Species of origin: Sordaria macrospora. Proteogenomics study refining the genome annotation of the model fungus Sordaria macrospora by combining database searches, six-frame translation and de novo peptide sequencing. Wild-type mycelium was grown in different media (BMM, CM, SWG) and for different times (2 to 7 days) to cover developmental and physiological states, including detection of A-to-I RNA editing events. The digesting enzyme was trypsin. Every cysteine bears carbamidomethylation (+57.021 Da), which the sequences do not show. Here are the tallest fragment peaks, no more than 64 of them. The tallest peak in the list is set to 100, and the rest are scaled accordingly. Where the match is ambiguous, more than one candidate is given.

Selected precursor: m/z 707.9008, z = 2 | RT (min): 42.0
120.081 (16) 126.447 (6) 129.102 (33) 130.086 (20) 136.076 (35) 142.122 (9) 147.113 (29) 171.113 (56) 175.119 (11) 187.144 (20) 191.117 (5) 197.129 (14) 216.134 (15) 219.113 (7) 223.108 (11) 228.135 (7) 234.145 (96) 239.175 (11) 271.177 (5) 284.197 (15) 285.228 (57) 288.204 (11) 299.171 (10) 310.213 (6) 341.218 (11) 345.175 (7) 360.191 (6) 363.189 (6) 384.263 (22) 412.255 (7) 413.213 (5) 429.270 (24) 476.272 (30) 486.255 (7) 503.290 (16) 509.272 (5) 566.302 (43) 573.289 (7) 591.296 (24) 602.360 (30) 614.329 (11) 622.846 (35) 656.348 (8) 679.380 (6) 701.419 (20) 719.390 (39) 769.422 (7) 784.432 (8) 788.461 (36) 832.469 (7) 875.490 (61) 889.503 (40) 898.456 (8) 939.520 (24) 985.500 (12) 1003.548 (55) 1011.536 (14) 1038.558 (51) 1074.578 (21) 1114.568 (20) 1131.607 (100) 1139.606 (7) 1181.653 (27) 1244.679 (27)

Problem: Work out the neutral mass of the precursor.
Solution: 1413.787 Da = 2 × (m/z − 1.00728).

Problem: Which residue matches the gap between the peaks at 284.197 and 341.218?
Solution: The step is 57.021; glycine (G) has residue mass 57.021 and matches it.

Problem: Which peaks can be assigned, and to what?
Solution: 147.113 y_1 +K; 234.145 y_2 +S; 363.189 y_3 +E; 476.272 y_4 +L; 591.296 y_5 +D; 719.390 y_6 +K; 832.469 y_7 +I; 889.503 y_8 +G; 1003.548 y_9 +N; 1074.578 y_10 +A; 1131.607 y_11 +G; 566.302 y_11(2+); 1244.679 y_12 +L; 622.846 y_12(2+); 679.380 y_13(2+) +L; 171.113 b_2 +GL; 284.197 b_3 +L; 341.218 b_4 +G; 412.255 b_5 +A; 939.520 b_10; 1181.653 b_12 +LE; 129.102 y_1-H2O; 130.086 y_1-NH3; 216.134 y_2-H2O; 345.175 y_3-H2O; 573.289 y_5-H2O; 1114.568 y_11-NH3; 614.329 y_12-NH3(2+); 509.272 b_6-NH3; 384.263 a_5; 486.255 KDLE internal

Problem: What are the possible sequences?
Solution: GLLGANGIKDLESK
ID confidence: 0.99
Could also be: none close

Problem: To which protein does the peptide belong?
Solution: C2H2-type domain-containing protein (SMACR_01085, A0A8S8ZZ38), residues 537 to 550.